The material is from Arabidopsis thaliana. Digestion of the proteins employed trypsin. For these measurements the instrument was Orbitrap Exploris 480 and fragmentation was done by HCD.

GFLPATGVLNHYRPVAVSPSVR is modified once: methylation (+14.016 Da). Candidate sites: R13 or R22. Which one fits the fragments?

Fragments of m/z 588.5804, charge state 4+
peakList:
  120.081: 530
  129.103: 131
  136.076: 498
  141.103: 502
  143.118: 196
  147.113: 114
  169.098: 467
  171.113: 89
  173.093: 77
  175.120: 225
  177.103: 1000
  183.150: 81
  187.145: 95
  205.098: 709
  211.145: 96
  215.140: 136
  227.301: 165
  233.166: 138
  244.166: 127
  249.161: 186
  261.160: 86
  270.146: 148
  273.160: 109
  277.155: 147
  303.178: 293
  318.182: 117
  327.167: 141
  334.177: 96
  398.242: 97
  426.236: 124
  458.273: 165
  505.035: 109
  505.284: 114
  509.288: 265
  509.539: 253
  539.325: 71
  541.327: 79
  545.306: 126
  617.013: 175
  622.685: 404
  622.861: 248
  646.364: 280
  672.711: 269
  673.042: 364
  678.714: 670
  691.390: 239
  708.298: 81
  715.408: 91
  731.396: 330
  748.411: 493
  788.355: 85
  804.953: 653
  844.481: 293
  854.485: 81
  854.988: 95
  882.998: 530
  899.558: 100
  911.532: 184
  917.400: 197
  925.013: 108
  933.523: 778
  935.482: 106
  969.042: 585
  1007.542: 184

y1+ at 175.120, y4+ at 458.273 and y9+ at 911.532 will fit R13 but will not fit R22. site: R13 | peptide: GFLPATGVLNHYR[+14.0157]PVAVSPSVR.

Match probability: 90%
Peak assignments: a2+ (177.103) | y17++ (933.523) | b2+ (205.098) | y19+++ (678.714) | y14++ (804.953) | y18++ (969.042) | imm F (120.081) | y16++ (882.998) | int PA-CO (141.103) | imm Y (136.076) | y13++ (748.411) | int PA (169.098) | y17+++ (622.685) | y18+++ (646.364) | y19++++ (509.288) | y19++++ isotope (509.539) | y11++ (622.861) | y12++ (691.390) | y1+ (175.120) | int VA-CO (143.118) | y9+ (911.532) | y4+ (458.273) | int PAT (270.146) | int PATG (327.167) | int FL-CO (233.166) | y5+ (545.306) | int PATGV (426.236) | b3+ (318.182) | y5++ (273.160) | y17-NH3++ (925.013) | int LP (211.145) | y7+ (715.408) | int VA (171.113) | int FL (261.160) | int LP-CO (183.150) | y10++ (541.327) | int AT (173.093)